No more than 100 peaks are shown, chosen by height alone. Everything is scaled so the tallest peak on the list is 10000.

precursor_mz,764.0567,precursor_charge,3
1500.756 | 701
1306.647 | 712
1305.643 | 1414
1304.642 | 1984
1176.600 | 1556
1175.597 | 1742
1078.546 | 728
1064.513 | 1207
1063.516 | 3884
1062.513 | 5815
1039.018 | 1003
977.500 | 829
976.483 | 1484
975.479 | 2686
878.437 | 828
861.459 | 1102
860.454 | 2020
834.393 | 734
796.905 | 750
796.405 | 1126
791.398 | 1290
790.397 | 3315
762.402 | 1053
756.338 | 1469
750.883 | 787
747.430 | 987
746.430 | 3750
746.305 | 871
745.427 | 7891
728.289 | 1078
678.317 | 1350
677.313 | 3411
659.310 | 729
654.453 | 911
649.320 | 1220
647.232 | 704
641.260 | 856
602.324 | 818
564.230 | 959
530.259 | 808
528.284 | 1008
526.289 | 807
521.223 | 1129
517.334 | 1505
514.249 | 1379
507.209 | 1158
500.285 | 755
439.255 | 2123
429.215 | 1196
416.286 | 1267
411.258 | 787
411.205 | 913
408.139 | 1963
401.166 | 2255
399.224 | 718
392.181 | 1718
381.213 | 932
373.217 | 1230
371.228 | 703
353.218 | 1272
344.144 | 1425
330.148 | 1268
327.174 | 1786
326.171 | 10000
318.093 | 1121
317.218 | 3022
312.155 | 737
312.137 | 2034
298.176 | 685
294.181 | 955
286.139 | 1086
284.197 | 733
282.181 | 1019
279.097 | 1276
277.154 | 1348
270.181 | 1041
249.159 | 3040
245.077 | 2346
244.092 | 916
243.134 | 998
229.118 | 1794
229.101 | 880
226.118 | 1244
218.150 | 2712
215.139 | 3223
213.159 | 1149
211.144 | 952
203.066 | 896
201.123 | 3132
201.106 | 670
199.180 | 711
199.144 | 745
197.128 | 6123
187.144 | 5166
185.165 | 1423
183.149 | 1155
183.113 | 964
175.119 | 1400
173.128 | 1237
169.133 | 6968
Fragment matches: 218.150 y2, 317.218 y3, 416.286 y4, 517.334 y5, 745.427 y7, 373.217 y7++, 860.454 y8, 975.479 y9, 1062.513 y10, 1175.597 y11, 1304.642 y12, 1500.756 y14, 750.883 y14++, 277.154 b2, 392.181 b3, 521.223 b4, 677.313 b6, 790.397 b7, 201.123 y2-NH3, 249.159 a2, 649.320 a6, 762.402 a7, 270.181 VGI internal, 286.139 EVG internal, 312.137 PMT-H2O internal, 318.093 SDD internal, 326.171 PVE internal, 330.148 PMT internal, 344.144 DEV internal, 371.228 TVVA internal, 399.224 EVGI internal, 401.166 DEVG internal, 408.139 YDE internal, 429.215 PMTV internal, 439.255 IPVE internal, 507.209 YDEV internal, 526.289 PVEIS internal, 528.284 PMTVV internal, 327.174 PVE internal M+1, 678.317 b6 M+1, 746.430 y7 M+1, 747.430 y7 M+2, 791.398 b7 M+1, 861.459 y8 M+1, 976.483 y9 M+1, 1063.516 y10 M+1, 1064.513 y10 M+2, 1176.600 y11 M+1, 1305.643 y12 M+1, 1306.647 y12 M+2
Sequences that fit:
1. IYDEVGIPVEISDDPMTVVAK 0.98
Molecular formula: C102H164N22O35S
Calculated mass: 2289.1450 Da
Intensity explained: 60%
Bond coverage: 15 of 20
Precursor neutral mass: 2289.148 Da

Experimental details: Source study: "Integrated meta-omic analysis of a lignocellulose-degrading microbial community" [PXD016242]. Recorded for this sample: organism: SEM1b microbial consortium (Ruminiclostridium thermocellum, Coprothermobacter proteolyticus, Methanothermobacter thermautotrophicus and others); material: cells from culture; medium: spruce cellulose medium; time: 13 h. Proteins were subjected to digestion with trypsin. Run on Q Exactive, fragmented with HCD.